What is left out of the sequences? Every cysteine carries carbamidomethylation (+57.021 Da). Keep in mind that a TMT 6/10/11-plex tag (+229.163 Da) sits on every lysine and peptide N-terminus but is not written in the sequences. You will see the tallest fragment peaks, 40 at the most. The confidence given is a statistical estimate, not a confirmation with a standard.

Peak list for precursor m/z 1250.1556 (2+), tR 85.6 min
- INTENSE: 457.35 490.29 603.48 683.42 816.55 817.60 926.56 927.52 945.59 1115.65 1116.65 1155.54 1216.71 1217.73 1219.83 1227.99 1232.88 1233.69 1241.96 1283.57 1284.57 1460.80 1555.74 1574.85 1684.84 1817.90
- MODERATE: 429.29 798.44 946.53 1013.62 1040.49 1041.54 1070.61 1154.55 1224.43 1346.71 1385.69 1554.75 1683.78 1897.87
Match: NLPENENNETGLENVINK [confident, 99%]
Modified residues: only the fixed ones
Precursor mass error: -2.1 ppm
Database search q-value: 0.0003
Protein: E3 ubiquitin-protein ligase UBR1 (UBR1, Q8IWV7)
Species: Homo sapiens
Measured neutral mass: 2498.297 Da
Identified fragments:
a2: 429.29
b2: 457.35
y2: 490.29
y3: 603.48
b4: 683.42
y5-H2O: 798.44
y5: 816.55
b6: 926.56
y6-H2O: 927.52
y6: 945.59
y6 13C: 946.53
b7: 1040.49
b7 13C: 1041.54
y8: 1115.65
y8 13C: 1116.65
b8: 1154.55
y9: 1216.71
y9 13C: 1217.73
b9: 1283.57
b12: 1554.75
b13: 1683.78

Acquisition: Taxonomy: Homo sapiens. The peptides result from digestion with trypsin. Data were collected with CID fragmentation on Orbitrap Fusion Lumos. Fragment masses are of low resolution, good to about 0.5 m/z.